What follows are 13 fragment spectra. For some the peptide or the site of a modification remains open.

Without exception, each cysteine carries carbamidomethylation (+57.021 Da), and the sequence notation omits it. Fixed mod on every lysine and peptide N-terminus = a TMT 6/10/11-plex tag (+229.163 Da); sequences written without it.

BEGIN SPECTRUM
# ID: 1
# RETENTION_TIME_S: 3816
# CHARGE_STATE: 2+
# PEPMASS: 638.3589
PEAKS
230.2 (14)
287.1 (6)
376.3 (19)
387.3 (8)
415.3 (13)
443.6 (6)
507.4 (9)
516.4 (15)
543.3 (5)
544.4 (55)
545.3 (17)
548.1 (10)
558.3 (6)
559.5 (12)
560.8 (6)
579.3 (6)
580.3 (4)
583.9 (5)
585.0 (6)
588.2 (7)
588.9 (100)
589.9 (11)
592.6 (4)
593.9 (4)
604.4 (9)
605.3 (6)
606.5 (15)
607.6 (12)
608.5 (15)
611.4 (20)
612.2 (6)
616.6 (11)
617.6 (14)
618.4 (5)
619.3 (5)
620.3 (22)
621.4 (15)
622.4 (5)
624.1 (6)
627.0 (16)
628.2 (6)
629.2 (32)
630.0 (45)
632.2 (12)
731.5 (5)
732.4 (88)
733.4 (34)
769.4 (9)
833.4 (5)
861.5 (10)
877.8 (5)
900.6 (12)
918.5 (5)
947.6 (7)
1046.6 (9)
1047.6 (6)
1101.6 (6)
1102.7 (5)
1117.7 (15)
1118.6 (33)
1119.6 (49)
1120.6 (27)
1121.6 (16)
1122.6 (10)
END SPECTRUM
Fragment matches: [(376.3, "y1"), (507.4, "y2"), (732.4, "y4"), (861.5, "y5"), (287.1, "b1"), (415.3, "b2"), (544.4, "b3"), (769.4, "b5"), (900.6, "b6"), (387.3, "a2"), (516.4, "a3"), (629.2, "p-H2O 2+"), (545.3, "b3 isotope"), (733.4, "y4 isotope")]
Call: GQEPQMK (65%)

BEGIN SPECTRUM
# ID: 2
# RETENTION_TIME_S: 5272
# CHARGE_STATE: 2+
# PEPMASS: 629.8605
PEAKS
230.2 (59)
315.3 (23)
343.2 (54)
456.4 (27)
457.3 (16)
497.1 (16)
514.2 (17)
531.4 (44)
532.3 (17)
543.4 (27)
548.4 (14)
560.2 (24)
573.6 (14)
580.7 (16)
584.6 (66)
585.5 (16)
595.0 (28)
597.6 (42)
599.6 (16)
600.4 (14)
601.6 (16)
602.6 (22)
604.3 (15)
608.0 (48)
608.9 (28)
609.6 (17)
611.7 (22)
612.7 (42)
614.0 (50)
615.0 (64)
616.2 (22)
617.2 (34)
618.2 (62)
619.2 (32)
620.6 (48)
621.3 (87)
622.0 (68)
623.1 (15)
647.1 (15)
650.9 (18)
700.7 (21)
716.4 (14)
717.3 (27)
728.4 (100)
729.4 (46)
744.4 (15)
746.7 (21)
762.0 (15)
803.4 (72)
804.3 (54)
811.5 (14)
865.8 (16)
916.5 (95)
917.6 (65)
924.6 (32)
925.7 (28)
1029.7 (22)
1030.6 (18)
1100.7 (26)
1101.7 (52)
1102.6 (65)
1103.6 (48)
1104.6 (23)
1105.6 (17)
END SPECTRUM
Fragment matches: [(531.4, "y4"), (716.4, "y6"), (803.4, "y7"), (916.5, "y8"), (343.2, "b1"), (456.4, "b2"), (543.4, "b3"), (728.4, "b5"), (924.6, "b7"), (514.2, "y4-NH3"), (315.3, "a1"), (621.3, "p-H2O 2+"), (532.3, "y4 isotope"), (729.4, "b5 isotope"), (917.6, "y8 isotope")]
Call: LLSGQPVCR (85%)
PTMs: only the fixed ones
Monoisotopic mass: 1257.7066 Da
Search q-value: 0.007
Organism: Homo sapiens

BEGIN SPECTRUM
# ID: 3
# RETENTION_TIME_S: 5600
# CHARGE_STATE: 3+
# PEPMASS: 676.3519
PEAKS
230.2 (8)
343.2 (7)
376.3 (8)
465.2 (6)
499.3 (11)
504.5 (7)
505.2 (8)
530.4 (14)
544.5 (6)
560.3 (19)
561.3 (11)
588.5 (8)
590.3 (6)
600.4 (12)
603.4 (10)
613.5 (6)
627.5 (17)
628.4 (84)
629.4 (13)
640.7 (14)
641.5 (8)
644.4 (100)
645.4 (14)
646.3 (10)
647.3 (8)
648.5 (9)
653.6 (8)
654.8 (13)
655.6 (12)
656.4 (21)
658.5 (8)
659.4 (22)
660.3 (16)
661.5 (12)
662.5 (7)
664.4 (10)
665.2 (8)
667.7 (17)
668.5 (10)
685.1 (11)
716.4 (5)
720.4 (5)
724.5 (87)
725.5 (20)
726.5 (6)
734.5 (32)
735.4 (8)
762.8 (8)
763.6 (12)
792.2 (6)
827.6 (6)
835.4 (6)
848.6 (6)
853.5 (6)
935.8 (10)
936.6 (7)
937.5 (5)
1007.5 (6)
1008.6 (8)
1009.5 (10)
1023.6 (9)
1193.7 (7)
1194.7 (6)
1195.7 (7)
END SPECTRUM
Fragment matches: none
Call: none found

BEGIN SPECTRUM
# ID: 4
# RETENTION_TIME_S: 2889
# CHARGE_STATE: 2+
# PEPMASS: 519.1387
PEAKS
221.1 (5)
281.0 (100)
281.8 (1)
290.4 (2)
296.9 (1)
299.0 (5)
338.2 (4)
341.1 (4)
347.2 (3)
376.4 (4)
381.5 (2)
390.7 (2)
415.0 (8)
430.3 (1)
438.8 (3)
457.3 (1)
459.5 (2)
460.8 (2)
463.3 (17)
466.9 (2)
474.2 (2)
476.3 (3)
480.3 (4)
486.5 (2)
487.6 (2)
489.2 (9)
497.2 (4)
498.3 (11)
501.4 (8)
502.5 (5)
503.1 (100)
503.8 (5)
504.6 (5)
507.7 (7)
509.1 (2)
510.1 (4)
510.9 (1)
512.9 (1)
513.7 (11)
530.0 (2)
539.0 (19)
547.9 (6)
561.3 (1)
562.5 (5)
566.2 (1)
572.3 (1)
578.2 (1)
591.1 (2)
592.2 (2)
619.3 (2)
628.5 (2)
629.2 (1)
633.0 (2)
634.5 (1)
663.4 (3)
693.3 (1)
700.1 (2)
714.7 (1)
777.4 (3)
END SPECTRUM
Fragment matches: none
Call: unassigned

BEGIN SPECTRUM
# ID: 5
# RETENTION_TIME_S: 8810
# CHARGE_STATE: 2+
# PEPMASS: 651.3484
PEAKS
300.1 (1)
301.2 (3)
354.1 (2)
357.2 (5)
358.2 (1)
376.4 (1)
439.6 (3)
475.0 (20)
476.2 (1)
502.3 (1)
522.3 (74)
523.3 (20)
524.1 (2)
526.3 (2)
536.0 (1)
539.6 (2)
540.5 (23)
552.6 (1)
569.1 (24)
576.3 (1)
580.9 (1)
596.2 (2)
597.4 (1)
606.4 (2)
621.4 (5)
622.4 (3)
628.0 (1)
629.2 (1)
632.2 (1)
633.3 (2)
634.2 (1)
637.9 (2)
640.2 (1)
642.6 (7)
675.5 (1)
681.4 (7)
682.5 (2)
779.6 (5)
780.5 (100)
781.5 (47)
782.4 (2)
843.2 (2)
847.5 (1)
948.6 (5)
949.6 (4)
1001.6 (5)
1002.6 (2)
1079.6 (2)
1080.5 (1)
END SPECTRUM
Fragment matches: none
Call: unidentified

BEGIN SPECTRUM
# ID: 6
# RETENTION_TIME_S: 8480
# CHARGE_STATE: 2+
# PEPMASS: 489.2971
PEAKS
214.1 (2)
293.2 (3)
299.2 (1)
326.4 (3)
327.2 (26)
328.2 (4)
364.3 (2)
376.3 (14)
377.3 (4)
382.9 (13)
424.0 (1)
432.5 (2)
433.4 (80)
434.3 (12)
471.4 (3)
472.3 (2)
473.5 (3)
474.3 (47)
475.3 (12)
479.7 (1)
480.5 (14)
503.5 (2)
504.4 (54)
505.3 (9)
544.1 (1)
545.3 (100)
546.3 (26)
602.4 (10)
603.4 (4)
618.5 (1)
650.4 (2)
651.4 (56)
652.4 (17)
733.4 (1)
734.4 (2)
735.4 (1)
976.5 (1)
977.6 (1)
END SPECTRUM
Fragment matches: none
Call: not identified

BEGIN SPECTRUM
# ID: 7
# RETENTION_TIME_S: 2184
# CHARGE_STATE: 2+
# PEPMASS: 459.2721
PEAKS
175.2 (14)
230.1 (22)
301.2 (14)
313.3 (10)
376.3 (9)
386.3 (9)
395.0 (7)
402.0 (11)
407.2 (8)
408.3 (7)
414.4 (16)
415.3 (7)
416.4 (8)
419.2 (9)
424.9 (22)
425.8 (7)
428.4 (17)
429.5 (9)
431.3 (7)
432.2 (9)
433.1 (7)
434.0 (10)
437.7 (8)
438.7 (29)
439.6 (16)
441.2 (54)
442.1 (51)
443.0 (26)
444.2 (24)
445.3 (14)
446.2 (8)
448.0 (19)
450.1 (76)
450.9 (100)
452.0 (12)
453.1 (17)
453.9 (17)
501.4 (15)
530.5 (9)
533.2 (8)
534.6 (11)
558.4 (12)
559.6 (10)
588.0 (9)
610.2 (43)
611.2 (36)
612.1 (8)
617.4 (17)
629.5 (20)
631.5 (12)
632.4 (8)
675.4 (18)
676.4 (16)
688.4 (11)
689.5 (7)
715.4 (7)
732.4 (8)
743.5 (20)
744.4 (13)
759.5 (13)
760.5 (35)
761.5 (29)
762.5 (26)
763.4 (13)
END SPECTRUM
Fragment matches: none
Call: unknown

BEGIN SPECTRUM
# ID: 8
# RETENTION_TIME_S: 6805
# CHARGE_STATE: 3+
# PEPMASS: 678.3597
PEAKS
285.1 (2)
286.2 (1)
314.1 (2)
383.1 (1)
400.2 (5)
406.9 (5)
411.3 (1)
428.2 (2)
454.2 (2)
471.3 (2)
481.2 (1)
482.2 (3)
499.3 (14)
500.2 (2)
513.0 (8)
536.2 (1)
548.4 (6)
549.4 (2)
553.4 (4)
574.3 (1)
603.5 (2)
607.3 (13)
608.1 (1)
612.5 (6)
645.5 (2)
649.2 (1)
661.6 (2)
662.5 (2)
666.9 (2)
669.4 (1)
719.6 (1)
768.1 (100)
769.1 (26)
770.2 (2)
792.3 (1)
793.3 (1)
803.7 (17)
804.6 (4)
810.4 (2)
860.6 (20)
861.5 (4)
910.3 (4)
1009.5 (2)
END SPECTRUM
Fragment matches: none
Call: not identified

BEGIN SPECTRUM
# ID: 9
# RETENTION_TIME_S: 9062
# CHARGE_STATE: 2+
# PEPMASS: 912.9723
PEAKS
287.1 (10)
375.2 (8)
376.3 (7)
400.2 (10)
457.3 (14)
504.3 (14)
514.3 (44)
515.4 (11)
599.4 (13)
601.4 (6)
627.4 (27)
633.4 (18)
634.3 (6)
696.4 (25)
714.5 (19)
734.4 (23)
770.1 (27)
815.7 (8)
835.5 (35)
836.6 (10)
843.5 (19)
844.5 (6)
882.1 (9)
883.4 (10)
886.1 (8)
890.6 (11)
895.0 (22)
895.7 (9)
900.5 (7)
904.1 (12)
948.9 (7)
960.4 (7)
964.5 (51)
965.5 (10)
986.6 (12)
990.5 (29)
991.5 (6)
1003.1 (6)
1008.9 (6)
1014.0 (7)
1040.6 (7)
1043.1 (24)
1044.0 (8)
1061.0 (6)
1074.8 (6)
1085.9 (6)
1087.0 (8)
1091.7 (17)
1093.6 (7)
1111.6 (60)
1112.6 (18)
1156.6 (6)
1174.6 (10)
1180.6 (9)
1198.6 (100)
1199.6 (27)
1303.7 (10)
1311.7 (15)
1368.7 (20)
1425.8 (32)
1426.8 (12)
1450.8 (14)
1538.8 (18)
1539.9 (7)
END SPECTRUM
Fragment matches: none
Call: unassigned

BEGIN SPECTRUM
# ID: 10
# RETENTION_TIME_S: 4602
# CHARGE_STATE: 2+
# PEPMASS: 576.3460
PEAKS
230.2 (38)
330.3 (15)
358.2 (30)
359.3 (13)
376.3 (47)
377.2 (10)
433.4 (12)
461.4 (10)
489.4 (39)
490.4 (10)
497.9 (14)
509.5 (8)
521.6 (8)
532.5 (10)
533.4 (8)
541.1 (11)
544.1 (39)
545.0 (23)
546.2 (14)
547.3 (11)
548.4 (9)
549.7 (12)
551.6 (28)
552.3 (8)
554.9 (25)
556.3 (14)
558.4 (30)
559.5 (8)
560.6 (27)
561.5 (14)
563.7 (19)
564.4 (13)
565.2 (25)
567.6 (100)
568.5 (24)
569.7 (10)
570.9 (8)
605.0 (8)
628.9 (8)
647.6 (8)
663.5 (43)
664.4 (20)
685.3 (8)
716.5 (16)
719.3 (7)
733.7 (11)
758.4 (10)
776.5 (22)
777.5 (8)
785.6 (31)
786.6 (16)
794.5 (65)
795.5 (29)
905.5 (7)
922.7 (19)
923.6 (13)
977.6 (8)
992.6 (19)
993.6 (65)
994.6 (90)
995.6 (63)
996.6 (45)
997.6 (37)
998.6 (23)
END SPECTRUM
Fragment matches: none
Call: no confident match

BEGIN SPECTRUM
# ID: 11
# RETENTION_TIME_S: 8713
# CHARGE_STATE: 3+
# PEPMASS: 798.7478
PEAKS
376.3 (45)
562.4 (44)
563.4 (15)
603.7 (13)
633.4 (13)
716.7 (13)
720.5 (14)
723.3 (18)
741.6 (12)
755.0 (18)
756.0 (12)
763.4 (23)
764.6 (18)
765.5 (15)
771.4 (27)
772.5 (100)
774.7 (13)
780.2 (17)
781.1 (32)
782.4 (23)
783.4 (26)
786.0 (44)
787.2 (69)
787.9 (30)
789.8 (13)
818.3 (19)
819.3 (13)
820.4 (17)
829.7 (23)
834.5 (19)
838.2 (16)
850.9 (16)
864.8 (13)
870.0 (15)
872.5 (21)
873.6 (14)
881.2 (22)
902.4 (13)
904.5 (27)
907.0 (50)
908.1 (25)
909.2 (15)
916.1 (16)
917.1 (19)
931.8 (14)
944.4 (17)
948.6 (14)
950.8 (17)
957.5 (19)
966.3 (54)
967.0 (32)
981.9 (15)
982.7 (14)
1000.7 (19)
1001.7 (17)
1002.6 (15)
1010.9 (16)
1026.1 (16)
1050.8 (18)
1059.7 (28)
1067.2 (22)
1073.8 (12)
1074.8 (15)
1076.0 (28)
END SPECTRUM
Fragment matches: none
Call: no peptide assigned

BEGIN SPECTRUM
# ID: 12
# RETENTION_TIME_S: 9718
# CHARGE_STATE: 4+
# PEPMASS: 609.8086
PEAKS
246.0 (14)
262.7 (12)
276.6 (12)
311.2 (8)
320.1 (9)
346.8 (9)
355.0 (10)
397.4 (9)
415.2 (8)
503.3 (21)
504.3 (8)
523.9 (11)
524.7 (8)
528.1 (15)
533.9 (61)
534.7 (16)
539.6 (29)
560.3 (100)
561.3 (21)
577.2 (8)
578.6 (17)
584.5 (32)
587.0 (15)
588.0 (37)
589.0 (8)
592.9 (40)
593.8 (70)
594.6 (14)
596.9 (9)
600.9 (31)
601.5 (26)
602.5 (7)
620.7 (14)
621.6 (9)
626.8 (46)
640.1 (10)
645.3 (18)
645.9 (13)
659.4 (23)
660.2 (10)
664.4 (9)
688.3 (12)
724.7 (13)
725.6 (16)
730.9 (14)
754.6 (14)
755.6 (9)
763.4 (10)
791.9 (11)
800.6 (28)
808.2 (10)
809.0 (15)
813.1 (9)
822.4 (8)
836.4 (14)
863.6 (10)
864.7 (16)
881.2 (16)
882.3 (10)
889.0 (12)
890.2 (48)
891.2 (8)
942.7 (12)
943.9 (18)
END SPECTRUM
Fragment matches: none
Call: no reliable match

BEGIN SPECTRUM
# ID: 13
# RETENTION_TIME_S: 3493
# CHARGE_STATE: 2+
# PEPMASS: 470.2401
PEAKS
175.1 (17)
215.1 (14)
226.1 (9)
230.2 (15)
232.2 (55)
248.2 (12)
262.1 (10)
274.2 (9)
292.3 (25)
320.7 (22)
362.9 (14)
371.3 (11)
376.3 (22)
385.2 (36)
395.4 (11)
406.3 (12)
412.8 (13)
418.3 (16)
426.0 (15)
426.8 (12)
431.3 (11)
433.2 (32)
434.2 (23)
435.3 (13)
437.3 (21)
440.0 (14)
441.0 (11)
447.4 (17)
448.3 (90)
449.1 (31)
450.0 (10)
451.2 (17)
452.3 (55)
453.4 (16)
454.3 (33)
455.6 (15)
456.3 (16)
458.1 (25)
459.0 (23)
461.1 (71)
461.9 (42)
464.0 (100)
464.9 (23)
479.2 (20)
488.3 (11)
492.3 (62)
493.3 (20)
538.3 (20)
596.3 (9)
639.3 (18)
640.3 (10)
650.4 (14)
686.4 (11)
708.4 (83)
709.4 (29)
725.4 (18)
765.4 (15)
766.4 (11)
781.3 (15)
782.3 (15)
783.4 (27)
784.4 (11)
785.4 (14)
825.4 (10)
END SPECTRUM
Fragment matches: none
Call: no peptide assigned

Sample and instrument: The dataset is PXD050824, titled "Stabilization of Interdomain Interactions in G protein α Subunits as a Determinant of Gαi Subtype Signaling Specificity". The sample originates from Homo sapiens. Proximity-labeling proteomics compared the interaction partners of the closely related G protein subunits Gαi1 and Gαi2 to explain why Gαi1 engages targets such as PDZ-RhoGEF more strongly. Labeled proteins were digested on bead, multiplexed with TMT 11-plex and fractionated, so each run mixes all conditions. Enzyme used for proteolysis: trypsin. The fragmentation method was CID, and the measurements were made on Orbitrap Fusion. The fragment scans are low resolution (about ±0.5 m/z).